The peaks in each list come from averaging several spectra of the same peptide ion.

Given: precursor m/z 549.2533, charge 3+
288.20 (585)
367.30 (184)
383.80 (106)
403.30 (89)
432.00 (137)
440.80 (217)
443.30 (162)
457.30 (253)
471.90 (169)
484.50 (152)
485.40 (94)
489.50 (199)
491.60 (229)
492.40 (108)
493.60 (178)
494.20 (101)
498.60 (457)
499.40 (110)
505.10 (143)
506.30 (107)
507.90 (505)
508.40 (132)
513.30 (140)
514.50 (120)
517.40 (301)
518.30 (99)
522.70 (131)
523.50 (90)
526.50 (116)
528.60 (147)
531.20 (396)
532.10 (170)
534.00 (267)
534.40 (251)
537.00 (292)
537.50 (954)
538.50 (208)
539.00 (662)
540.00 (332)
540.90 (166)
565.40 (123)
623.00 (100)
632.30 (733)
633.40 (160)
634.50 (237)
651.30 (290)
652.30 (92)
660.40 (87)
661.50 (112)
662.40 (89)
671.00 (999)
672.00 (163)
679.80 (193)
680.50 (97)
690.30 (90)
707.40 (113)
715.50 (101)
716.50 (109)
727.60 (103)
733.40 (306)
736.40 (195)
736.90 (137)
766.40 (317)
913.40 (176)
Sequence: DVHDAIDFTDNDIR [99%]
Explained intensity: 44%
From protein: U2 small nuclear ribonucleoprotein A' (lea1, Q9USX8)
Species: Schizosaccharomyces pombe
Fragment annotation:
288.20 (585) [y2+]
367.30 (184) [unassigned]
383.80 (106) [b7++]
403.30 (89) [y3+]
432.00 (137) [unassigned]
440.80 (217) [y7++]
443.30 (162) [unassigned]
457.30 (253) [b8++]
471.90 (169) [unassigned]
484.50 (152) [unassigned]
485.40 (94) [unassigned]
489.50 (199) [unassigned]
491.60 (229) [unassigned]
492.40 (108) [unassigned]
493.60 (178) [unassigned]
494.20 (101) [unassigned]
498.60 (457) [y8++]
499.40 (110) [unassigned]
505.10 (143) [unassigned]
506.30 (107) [unassigned]
507.90 (505) [b9++]
508.40 (132) [unassigned]
513.30 (140) [unassigned]
514.50 (120) [unassigned]
517.40 (301) [y4+]
518.30 (99) [y4+ iso1]
522.70 (131) [unassigned]
523.50 (90) [unassigned]
526.50 (116) [unassigned]
528.60 (147) [unassigned]
531.20 (396) [unassigned]
532.10 (170) [unassigned]
534.00 (267) [unassigned]
534.40 (251) [unassigned]
537.00 (292) [unassigned]
537.50 (954) [unassigned]
538.50 (208) [unassigned]
539.00 (662) [unassigned]
540.00 (332) [unassigned]
540.90 (166) [unassigned]
565.40 (123) [b10++]
623.00 (100) [unassigned]
632.30 (733) [y5+]
633.40 (160) [y5+ iso1]
634.50 (237) [unassigned]
651.30 (290) [b6+]
652.30 (92) [b6+ iso1]
660.40 (87) [unassigned]
661.50 (112) [unassigned]
662.40 (89) [unassigned]
671.00 (999) [b12-H2O++]
672.00 (163) [unassigned]
679.80 (193) [b12++]
680.50 (97) [unassigned]
690.30 (90) [unassigned]
707.40 (113) [unassigned]
715.50 (101) [unassigned]
716.50 (109) [y12++]
727.60 (103) [unassigned]
733.40 (306) [y6+]
736.40 (195) [b13++]
736.90 (137) [unassigned]
766.40 (317) [b7+]
913.40 (176) [b8+]

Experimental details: Material from Schizosaccharomyces pombe was analysed. Ion dissociation was performed by CID. MS2 resolution: low (0.5 m/z tolerance).